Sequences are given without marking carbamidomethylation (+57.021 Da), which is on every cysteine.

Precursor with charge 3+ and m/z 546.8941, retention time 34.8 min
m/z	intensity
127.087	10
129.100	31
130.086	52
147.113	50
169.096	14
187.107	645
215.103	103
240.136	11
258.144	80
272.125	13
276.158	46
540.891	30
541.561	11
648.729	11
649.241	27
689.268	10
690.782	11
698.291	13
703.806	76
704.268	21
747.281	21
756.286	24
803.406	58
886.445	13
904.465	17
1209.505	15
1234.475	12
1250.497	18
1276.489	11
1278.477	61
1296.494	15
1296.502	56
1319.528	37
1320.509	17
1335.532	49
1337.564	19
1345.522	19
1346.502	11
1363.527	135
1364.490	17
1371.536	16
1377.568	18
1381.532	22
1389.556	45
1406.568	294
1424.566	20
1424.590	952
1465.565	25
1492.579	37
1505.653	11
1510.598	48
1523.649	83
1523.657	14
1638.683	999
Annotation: {"y1+ +K": 147.113, "y2+ +E": 276.158, "y10+": 1209.505, "y11+ +Q": 1337.564, "y12+ +S": 1424.590, "y13+ +V": 1523.657, "b2+ +DV": 215.103, "b12+": 1363.527, "b13+ +E": 1492.579, "y1-NH3+": 130.086, "y2-H2O+": 258.144, "y12-H2O+": 1406.568, "y13-H2O+": 1505.653, "b12-H2O+": 1345.522, "b12-NH3+": 1346.502, "a2+": 187.107, "precursor-H2O+++": 540.891, "precursor+": 1638.683}
Proposed peptide: DVSQSSIYSQTEEK, carrying a calcium ion in place of two protons (+37.947 Da) at an undetermined site, 0.40
Measured neutral mass: 1637.660 Da

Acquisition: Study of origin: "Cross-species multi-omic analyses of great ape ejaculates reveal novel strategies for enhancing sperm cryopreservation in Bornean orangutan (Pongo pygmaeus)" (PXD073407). Species in the dataset: Pan troglodytes and Pongo pygmaeus. The protease used was trypsin. For these measurements the instrument was Orbitrap Fusion.